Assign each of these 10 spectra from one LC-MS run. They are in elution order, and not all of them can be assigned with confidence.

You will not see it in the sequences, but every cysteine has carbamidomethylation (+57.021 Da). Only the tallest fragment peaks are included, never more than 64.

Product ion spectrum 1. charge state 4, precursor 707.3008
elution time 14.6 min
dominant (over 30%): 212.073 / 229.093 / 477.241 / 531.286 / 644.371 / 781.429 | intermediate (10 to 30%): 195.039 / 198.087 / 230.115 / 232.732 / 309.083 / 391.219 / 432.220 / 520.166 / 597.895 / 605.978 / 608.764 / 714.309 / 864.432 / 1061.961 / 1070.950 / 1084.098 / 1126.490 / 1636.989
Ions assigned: nothing assigned
Peptide candidates: none found

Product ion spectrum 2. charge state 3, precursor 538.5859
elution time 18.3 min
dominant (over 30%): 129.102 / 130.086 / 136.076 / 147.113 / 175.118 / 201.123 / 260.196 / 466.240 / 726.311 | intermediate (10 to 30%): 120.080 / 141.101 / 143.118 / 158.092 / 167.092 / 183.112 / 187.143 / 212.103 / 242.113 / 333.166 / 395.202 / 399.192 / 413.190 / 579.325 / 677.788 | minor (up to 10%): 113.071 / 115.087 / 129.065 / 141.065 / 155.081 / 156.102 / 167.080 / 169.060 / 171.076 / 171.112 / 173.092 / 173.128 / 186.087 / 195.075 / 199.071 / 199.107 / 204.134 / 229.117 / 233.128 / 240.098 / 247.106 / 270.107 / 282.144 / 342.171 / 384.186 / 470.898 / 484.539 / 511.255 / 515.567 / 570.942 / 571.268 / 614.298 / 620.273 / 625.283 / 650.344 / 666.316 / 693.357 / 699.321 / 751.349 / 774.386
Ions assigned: nothing assigned
Peptide candidates: not identified

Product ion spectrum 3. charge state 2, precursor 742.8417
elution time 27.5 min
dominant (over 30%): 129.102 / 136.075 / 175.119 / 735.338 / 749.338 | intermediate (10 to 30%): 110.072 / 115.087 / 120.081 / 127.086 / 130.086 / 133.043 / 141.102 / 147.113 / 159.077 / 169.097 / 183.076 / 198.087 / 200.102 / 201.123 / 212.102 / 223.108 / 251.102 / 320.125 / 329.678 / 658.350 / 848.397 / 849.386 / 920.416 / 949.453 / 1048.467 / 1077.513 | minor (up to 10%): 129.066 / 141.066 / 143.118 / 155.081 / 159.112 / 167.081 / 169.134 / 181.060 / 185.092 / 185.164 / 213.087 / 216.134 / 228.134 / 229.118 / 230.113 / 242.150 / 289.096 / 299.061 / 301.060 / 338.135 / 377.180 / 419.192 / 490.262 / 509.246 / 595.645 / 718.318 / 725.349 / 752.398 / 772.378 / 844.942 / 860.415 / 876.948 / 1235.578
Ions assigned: nothing assigned
Peptide candidates: no peptide assigned

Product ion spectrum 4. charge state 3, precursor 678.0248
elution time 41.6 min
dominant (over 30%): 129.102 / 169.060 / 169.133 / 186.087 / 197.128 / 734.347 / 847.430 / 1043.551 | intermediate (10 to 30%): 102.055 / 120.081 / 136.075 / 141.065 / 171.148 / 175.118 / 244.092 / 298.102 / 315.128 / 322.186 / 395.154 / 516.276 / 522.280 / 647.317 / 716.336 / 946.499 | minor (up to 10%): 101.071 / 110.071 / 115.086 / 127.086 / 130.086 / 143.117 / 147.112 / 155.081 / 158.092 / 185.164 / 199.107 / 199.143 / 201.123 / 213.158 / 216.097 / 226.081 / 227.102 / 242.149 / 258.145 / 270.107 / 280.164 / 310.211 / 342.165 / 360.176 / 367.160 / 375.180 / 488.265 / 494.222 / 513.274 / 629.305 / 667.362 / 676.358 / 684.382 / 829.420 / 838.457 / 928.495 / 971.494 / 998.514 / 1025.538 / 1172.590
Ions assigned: nothing assigned
Peptide candidates: no confident match

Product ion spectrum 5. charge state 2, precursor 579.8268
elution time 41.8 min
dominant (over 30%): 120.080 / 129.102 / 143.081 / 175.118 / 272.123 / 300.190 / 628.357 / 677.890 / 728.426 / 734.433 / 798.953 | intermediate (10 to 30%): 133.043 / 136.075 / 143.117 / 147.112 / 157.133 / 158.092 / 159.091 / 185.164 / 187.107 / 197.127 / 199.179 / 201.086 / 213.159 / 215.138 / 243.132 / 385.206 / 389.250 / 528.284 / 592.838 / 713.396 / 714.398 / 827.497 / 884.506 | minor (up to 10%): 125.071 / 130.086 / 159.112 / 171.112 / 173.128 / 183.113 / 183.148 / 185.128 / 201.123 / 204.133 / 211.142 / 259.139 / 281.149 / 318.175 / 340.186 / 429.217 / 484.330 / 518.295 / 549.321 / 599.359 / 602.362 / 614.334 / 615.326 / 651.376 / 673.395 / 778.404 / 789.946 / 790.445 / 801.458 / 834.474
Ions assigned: nothing assigned
Peptide candidates: unidentified

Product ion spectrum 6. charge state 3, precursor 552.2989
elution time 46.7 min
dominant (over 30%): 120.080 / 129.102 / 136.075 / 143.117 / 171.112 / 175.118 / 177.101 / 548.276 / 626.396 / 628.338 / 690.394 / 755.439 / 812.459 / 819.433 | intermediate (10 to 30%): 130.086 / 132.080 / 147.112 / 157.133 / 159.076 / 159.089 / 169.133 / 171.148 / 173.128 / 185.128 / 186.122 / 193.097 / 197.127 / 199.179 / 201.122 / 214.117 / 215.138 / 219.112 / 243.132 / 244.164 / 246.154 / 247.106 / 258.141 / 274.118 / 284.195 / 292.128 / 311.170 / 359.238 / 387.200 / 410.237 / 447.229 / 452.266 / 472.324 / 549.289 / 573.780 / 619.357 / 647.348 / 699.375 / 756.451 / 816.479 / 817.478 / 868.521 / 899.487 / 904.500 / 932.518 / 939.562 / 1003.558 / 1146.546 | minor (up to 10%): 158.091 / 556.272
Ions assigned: nothing assigned
Peptide candidates: no reliable match
Some peaks fit a peptide that may have been co-isolated: VALEAM[+15.9949]ILAR (2+, m/z 551.82): b2 = 171.11, y1 = 175.12, y2 = 246.15, b3 = 284.20, y3 = 359.24, y4 = 472.32, y5 = 619.36, y6 = 690.39, y8 = 932.52, y9 = 1003.56

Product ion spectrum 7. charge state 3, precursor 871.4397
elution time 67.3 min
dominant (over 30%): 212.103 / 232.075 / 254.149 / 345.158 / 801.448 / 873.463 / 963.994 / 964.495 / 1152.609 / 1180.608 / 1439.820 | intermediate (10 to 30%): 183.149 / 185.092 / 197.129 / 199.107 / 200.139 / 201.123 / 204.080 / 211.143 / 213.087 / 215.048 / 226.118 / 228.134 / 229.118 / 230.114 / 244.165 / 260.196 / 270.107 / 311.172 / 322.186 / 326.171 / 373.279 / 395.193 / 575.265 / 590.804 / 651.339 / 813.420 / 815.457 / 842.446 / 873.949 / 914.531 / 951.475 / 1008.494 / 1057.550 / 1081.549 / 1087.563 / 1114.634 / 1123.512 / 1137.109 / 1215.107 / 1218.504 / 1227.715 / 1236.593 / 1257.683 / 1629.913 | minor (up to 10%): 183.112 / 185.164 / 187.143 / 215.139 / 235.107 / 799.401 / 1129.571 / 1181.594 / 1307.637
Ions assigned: nothing assigned
Peptide candidates: not identified

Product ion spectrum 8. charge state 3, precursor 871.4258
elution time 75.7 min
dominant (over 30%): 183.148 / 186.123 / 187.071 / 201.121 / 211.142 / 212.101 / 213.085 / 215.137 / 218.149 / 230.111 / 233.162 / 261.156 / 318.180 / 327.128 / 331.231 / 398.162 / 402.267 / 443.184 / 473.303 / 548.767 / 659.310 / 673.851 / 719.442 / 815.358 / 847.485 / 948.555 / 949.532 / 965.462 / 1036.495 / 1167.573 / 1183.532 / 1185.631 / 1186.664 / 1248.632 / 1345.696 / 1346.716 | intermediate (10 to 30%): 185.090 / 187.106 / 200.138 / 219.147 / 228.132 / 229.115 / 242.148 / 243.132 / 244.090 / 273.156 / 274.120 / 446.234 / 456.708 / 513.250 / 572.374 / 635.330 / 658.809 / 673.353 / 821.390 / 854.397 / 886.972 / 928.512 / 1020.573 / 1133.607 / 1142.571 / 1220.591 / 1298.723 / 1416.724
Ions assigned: nothing assigned
Peptide candidates: not identified

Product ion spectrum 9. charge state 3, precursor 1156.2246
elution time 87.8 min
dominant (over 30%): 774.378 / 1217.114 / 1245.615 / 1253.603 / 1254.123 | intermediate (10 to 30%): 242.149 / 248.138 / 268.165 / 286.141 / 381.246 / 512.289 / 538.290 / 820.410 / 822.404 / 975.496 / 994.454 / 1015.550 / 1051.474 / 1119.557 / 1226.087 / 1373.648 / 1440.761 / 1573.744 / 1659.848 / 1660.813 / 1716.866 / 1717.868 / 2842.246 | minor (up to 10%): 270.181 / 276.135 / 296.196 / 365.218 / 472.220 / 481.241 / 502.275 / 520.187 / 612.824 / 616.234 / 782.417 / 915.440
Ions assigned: nothing assigned
Peptide candidates: no reliable match

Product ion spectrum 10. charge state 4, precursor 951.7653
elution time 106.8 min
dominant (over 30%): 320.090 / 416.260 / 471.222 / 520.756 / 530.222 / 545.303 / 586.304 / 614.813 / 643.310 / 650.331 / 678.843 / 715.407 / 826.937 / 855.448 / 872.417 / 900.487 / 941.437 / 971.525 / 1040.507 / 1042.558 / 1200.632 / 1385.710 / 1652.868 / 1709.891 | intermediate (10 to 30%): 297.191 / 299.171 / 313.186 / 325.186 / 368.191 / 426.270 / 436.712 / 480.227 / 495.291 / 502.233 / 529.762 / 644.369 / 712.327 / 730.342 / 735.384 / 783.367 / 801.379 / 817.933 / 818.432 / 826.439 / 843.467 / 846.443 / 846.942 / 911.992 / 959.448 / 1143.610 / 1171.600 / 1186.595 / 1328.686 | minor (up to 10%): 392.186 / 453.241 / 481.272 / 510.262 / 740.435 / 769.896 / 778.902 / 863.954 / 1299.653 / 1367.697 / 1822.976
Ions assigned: nothing assigned
Peptide candidates: unknown

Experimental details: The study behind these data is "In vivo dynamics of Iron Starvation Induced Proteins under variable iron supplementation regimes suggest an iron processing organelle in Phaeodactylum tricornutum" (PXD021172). Derived from Phaeodactylum tricornutum. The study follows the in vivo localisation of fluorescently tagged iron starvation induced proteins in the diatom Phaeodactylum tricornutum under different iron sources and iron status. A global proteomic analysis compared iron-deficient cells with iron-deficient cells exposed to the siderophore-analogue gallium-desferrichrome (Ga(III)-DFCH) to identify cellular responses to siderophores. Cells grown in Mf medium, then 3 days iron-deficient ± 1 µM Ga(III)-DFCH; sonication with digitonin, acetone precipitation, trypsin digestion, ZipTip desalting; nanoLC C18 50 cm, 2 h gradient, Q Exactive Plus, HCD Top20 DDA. The digest was prepared with trypsin. For these measurements the instrument was Q Exactive Plus.